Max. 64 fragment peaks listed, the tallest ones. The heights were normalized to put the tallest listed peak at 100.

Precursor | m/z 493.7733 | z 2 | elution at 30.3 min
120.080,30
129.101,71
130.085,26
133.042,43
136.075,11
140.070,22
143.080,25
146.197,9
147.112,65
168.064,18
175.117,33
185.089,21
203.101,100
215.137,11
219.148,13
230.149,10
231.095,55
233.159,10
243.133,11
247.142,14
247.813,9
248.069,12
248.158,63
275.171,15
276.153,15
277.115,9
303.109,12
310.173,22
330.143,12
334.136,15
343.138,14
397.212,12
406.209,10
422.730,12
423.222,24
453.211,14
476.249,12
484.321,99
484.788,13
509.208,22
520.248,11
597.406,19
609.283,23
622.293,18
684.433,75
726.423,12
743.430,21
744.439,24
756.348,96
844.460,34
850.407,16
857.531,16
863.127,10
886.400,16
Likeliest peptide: AAC[Carbamidomethyl]SLPVLR, 90%
Modifications: carbamidomethylation on C3
Elemental formula: C42H75N13O12S
Theoretical neutral mass: 985.5379 Da
Intensity explained: 25%
Bonds covered: 5 of 8
Neutral mass: 985.532 Da
Order taken from the database: P6-L8
Marked peaks:
ion	m/z
C(cam) immonium	133.042
b2	143.080
y1	175.117
b3	303.109
y7^2	422.730
y4	484.321
y5	597.406
y6	684.433
y7	844.460

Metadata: Enzymatic digestion was performed using trypsin. Recorded with HCD fragmentation (instrument: Orbitrap Exploris 480).